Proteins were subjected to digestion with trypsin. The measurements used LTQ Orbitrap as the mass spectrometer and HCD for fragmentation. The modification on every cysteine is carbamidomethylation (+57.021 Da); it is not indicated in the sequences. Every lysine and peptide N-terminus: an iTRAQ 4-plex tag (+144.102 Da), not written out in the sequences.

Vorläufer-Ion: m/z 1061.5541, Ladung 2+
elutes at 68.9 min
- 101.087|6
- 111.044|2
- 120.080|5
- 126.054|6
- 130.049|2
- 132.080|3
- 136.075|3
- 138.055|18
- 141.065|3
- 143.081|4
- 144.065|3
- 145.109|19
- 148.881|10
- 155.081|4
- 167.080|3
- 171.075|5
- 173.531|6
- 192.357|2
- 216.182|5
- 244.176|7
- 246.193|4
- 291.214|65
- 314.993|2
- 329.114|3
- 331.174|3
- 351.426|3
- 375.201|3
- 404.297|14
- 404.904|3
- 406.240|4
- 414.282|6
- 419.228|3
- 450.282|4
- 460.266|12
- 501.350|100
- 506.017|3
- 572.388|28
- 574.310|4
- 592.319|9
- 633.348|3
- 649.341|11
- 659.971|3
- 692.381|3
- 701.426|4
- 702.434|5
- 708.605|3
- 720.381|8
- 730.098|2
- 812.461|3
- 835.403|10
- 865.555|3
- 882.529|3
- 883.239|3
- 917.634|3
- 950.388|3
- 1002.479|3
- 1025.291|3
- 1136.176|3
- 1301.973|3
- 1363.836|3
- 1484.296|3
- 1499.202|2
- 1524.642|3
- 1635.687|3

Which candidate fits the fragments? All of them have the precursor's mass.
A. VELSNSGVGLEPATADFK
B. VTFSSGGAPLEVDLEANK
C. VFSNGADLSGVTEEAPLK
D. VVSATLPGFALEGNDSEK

C, sequence VFSNGADLSGVTEEAPLK. Matched fragment ions of the b and y series: 2 for A, 2 for B, 10 for C and 2 for D.

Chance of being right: 0.90
Fragment annotation:
291.214 → y(1)
404.297 → y(2)
501.350 → y(3)
572.388 → y(4)
701.426 → y(5)
244.176 → b(1)
592.319 → b(4)
649.341 → b(5)
720.381 → b(6)
835.403 → b(7)
812.461 → y(6)-H2O
460.266 → b(3)-H2O
574.310 → b(4)-H2O
216.182 → a(1)
450.282 → a(3)
692.381 → a(6)
120.080 → F immonium
145.109 → whole tag